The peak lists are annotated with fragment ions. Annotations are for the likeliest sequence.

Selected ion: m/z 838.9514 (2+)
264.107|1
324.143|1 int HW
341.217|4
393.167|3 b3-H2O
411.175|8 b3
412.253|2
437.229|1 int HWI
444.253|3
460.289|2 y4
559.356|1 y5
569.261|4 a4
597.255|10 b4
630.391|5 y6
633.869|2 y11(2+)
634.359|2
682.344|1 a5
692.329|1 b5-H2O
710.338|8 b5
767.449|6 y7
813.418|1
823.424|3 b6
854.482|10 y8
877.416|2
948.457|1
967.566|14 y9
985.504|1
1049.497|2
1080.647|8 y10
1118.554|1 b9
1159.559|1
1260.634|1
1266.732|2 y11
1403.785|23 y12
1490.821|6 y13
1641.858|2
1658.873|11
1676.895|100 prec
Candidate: WSHWILSHAVALTR, confident
Modified residues: none | Chemical formula: C79H117N23O18 | Calculated monoisotopic mass: 1675.8947 Da | Precursor mass error: -3.8 ppm | Source protein: Argininosuccinate lyase (Asl, Q91YI0) | Protein positions: 169-182 | Organism: Mus musculus | Measured neutral mass: 1675.888 Da | Order taken from the database: A11-R14

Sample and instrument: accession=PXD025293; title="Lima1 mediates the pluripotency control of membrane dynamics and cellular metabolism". Source organism: Mus musculus. Protease for the digest: trypsin. Spectra from timsTOF Pro. Processing: isotope clusters collapsed and converted to charge 1; other peaks left as measured.